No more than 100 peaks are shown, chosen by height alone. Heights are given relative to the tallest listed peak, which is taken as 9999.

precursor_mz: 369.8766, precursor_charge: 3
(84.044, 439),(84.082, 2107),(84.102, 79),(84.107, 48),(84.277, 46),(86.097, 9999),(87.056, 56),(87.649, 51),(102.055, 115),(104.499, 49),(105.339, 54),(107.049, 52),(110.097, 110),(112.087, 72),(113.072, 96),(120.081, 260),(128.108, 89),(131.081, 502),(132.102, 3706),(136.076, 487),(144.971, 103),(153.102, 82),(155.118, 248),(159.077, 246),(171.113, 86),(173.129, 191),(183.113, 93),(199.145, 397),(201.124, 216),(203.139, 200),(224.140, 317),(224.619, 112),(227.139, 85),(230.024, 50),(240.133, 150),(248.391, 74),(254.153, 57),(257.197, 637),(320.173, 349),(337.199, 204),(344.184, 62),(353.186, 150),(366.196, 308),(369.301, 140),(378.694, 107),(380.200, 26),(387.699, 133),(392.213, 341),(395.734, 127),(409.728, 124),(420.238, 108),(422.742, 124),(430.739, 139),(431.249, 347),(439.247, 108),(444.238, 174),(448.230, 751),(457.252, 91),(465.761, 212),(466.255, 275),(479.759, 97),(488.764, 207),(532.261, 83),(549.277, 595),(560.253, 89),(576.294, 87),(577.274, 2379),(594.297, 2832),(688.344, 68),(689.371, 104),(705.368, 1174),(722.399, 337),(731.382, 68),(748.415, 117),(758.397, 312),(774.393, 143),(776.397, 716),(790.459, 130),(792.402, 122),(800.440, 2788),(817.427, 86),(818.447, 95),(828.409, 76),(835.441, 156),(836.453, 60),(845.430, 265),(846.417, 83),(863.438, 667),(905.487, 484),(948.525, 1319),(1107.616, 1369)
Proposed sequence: RYQEKISAL
How sure: secure
PTMs: none | Chemical formula: C49H82N14O15 | Theoretical neutral mass: 1106.6084 Da | Error: -0.4 ppm | Bonds covered: 7 of 8 | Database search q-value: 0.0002 | Species: Homo sapiens | Residues the ladder does not order: R1-Y2
Matched peaks: 84.044 is immonium E-H2O | 84.082 is immonium K-NH3 | 86.097 is immonium L/I | 102.055 is immonium E | 112.087 is immonium R-NH3 | 131.081 is internal-SA-CO | 132.102 is y1 | 136.076 is immonium Y | 159.077 is internal-SA | 173.129 is internal-IS-CO | 183.113 is internal-IS-H2O | 201.124 is internal-IS | 203.139 is y2 | 224.619 is b3(2+) | 320.173 is b2 | 344.184 is b5-H2O(2+) | 353.186 is b5(2+) | 409.728 is b6(2+) | 420.238 is a3 | 444.238 is b7-H2O(2+) | 448.230 is b3 | 479.759 is b8-H2O(2+) | 488.764 is b8(2+) | 549.277 is a4 | 577.274 is b4 | 688.344 is b5-NH3 | 705.368 is b5 | 790.459 is a6 | 800.440 is b6-H2O | 818.447 is b6 | 905.487 is b7 | 1107.616 is precursor

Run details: The sample analysed here came from Homo sapiens. Sample details: extract: MHC class I immunoprecipitated peptides. Which protease was used? None; the peptides were measured undigested. Data acquired on orbitrap.